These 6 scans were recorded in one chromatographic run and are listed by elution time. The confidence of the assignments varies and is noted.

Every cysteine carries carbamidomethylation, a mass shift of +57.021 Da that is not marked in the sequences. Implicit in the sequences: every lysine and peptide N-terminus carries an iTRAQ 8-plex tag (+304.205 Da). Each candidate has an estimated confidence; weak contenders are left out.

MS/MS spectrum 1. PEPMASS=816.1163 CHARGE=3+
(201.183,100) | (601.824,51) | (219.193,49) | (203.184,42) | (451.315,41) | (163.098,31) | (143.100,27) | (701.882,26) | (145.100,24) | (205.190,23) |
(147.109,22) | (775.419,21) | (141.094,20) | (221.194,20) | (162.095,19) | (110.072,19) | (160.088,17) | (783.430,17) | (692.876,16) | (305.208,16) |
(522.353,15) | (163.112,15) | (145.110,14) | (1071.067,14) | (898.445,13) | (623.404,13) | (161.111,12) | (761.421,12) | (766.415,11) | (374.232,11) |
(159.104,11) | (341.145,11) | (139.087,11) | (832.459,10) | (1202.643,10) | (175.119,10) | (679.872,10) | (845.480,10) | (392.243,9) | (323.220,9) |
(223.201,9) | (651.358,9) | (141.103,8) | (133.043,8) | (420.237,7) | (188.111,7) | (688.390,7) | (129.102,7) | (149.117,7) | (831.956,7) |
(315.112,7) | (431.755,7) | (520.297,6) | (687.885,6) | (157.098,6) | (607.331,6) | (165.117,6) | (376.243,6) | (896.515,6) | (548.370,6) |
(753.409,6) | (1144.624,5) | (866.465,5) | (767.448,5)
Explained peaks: 451.315 y1, 522.353 y2, 623.404 y3, 783.430 y4, 896.515 y5, 1144.624 y7, 679.872 y9++, 392.243 b1, 520.297 b2, 607.331 b3, 431.755 b5++, 1202.643 b9, 601.824 b9++, 651.358 b10++, 701.882 b11++, 775.419 b12++, 831.956 b13++, 688.390 b4-H2O, 845.480 b5-NH3, 692.876 b11-H2O++, 341.145 PGAD internal, 133.043 immonium C(cam), 832.459 b13++ isotope
Peptide: SQSVRPGADVTFICTAK as its M+1 isotope - 0.99
Chemical formula: C92[13C]14H177N29[15N]2O32S
Protein: Basement membrane-specific heparan sulfate proteoglycan core protein (HSPG2, P98160)
Residues: 1780-1796
Residues whose order the peaks leave open: V4-R5, P6-A8

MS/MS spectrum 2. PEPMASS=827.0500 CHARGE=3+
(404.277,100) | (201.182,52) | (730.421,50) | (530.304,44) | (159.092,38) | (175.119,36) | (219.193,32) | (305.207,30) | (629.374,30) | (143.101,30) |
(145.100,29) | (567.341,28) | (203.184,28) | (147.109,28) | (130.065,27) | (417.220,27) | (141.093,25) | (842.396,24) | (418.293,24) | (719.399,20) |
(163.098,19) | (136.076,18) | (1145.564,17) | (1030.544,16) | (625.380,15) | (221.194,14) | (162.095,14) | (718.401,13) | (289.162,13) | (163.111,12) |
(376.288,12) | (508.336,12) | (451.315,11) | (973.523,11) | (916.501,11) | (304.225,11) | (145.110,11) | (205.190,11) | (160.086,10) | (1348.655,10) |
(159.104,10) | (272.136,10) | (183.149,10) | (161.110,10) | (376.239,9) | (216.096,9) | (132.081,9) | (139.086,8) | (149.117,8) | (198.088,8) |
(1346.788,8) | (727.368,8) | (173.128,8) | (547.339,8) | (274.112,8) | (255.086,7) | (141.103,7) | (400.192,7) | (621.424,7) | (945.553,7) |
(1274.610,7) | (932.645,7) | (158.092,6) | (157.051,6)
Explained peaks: 175.119 y1, 289.162 y2, 417.220 y3, 530.304 y4, 629.374 y5, 730.421 y6, 916.501 y7, 973.523 y8, 1030.544 y9, 1145.564 y10, 1274.610 y11, 404.277 b1, 567.341 b2, 727.368 b3, 842.396 b4, 158.092 y1-NH3, 272.136 y2-NH3, 400.192 y3-NH3, 376.288 a1, 198.088 NT-H2O internal, 216.096 NT internal, 136.076 immonium Y, 159.092 immonium W
Peptide: VYCDM[Oxidation]NTEN[Deamidated]GGWTVIQNR as its M+1 isotope - 0.90
Chemical formula: C97[13C]7H160N29[15N]O36S2
Protein: Fibrinogen beta chain (FGB, P02675)
Residues: 268-285
Residues whose order the peaks leave open: M5-T7

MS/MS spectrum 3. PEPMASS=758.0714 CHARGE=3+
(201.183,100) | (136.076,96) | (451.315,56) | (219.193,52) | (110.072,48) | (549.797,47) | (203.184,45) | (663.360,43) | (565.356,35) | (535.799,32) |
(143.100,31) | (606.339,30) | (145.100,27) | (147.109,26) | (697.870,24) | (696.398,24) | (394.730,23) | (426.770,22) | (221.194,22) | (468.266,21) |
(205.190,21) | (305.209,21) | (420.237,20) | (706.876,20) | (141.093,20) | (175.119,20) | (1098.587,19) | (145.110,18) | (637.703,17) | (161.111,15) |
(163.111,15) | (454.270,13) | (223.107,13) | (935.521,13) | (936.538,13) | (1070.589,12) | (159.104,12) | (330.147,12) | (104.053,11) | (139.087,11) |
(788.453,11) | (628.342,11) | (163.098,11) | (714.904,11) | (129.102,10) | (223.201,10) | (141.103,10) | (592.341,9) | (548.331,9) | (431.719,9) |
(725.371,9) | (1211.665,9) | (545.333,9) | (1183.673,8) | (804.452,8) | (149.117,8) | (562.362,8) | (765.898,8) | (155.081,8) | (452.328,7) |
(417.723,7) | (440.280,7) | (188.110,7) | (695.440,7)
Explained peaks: 451.315 y1, 565.356 y2, 696.398 y3, 562.362 b2, 788.453 b4, 394.730 b4++, 935.521 b5, 468.266 b5++, 1098.587 b6, 549.797 b6++, 1211.665 b7, 606.339 b7++, 663.360 b8++, 706.876 b9++, 548.331 y2-NH3, 545.333 b2-NH3, 697.870 b9-H2O++, 1070.589 a6, 1183.673 a7, 104.053 immonium M, 136.076 immonium Y
Peptide: TRPEFYLNSYMNK as its M+1 isotope - 0.99
Chemical formula: C89[13C]14H159N25[15N]2O28S
Protein: Collagen alpha-3(VI) chain (COL6A3, P12111)
Residues: 1076-1088
Residues whose order the peaks leave open: T1-R2, P3-E4

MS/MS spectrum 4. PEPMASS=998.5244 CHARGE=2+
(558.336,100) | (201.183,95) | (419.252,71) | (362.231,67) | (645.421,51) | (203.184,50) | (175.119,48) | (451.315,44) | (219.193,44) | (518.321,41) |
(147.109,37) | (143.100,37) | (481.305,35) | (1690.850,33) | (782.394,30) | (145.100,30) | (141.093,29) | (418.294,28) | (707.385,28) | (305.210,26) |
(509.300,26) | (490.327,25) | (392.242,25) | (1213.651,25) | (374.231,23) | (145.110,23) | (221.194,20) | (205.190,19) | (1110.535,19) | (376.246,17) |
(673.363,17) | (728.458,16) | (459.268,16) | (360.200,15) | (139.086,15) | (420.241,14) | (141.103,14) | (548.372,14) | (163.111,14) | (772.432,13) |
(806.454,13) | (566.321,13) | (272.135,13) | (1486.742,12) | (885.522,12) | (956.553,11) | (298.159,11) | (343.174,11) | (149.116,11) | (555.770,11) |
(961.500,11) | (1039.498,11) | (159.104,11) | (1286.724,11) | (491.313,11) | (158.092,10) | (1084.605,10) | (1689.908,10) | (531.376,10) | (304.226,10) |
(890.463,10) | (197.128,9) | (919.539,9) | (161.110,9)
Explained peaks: 175.119 y1, 360.200 y3, 459.268 y4, 558.336 y5, 673.363 y6, 772.432 y7, 885.522 y8, 956.553 y9, 1084.605 y10, 1213.651 y11, 1486.742 y14, 362.231 b1, 509.300 b2, 566.321 b3, 782.394 b5, 1039.498 b7, 1110.535 b8, 158.092 y1-NH3, 272.135 y2-NH3, 343.174 y3-NH3, 481.305 a2, 305.210 tag ion
Peptide: GFGTDEQAIVDVVANR as its M+1 isotope - 0.99
Chemical formula: C79[13C]7H139N24[15N]O29
Protein: Annexin A7 (ANXA7, P20073)
Residues: 200-215
Residues whose order the peaks leave open: T4-D5, A14-N15

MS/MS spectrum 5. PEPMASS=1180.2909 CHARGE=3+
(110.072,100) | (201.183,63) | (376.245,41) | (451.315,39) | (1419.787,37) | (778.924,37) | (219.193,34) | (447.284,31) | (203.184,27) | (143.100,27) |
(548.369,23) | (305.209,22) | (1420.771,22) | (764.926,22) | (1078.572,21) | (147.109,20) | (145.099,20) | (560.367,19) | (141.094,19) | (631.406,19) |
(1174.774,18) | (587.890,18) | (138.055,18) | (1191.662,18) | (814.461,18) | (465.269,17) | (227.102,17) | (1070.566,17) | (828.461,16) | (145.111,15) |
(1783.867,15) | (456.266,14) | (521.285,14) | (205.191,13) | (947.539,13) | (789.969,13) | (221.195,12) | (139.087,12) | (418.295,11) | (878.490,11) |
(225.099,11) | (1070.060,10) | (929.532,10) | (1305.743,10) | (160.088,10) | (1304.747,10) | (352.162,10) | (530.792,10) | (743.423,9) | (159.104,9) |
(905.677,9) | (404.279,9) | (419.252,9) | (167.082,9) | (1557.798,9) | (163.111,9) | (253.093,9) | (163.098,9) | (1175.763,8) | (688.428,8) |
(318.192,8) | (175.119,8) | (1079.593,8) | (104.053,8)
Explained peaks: 451.315 y1, 743.423 y3, 814.461 y4, 1557.798 y11, 1783.867 y13, 376.245 b1, 447.284 b2, 560.367 b3, 631.406 b4, 688.428 b5, 947.539 b8, 1078.572 b9, 1191.662 b10, 1304.747 b11, 1419.787 b12, 778.924 b13++, 828.461 b14++, 929.532 b8-H2O, 227.102 PE internal, 253.093 DH internal, 352.162 DHV internal, 104.053 immonium M, 110.072 immonium H, 305.209 tag ion, 1305.743 b11 isotope
Peptide: AALAGGTTMIIDHVVPEPESSLTEAYEK as its M+1 isotope - 0.99
Chemical formula: C142[13C]14H253N37[15N]2O51S
Protein: Dihydropyrimidinase-related protein 3 (DPYSL3, Q14195)
Residues: 95-122
Residues whose order the peaks leave open: G6-T8, P16-E17, P18-E24, Y26-E27

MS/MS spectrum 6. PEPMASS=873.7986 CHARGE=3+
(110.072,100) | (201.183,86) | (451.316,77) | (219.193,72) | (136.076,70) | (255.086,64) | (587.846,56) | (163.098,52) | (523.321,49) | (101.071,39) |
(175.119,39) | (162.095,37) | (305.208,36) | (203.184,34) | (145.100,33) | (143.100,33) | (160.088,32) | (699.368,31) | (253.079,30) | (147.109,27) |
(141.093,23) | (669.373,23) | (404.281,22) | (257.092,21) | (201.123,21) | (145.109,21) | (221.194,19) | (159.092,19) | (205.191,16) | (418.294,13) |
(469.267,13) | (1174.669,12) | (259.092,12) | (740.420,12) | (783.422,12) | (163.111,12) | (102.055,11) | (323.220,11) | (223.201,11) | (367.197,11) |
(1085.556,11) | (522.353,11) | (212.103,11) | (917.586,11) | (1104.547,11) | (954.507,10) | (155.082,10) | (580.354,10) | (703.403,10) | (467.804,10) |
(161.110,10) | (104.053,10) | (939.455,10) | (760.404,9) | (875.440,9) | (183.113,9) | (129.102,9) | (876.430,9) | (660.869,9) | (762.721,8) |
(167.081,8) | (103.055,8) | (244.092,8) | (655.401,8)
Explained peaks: no ion series assigned
Peptide: no confident match

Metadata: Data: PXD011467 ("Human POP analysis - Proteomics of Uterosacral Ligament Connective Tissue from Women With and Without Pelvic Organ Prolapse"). The sample analysed here came from Homo sapiens. The study looks for proteins that differ in uterosacral ligament connective tissue between women with pelvic organ prolapse and control women. Tissue from four prolapse patients and four controls was labelled with iTRAQ, and the labelled samples were pooled and analysed together; candidates were checked by western blot. Sample conditions: material: uterosacral ligament connective tissue. Proteins were cut into peptides with trypsin. Spectra from Q Exactive.